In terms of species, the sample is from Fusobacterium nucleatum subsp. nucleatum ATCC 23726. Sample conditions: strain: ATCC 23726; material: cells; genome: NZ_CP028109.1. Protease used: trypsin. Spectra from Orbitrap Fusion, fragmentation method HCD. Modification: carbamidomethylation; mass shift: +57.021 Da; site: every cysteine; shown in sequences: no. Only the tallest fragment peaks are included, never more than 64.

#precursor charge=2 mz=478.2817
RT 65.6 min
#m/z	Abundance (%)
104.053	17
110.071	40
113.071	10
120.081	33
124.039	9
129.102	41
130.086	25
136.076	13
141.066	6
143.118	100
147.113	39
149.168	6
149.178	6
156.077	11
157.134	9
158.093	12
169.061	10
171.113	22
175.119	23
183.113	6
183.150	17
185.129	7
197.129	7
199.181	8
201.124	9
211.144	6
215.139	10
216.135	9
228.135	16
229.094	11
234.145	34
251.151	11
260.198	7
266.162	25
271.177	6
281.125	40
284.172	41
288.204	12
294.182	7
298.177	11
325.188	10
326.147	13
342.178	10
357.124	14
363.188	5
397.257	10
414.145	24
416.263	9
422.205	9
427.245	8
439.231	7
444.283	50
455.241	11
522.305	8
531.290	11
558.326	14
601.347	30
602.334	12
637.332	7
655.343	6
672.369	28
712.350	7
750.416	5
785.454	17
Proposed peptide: GLLNNPISK
Certainty: near certain, 99%
Close rivals: -
Precursor error: -1.0 ppm | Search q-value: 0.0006 | Source protein: Phospholipase, patatin family (HMPREF0397_1968, D5RFI3) | Location: 388-396 | Precursor neutral mass: 954.549 Da | Order taken from the database: G1-L2, P6-I7
Marked peaks:
- y1-H2O, 129.102
- y1-NH3, 130.086
- a2, 143.118
- y1, 147.113
- b2, 171.113
- y2-H2O, 216.135
- y2, 234.145
- internal PIS, 298.177
- internal NPI, 325.188
- internal NNP, 326.147
- internal LNN, 342.178
- internal LNNP, 439.231
- y4, 444.283
- y5, 558.326
- y6-NH3, 655.343
- y6, 672.369
- y7, 785.454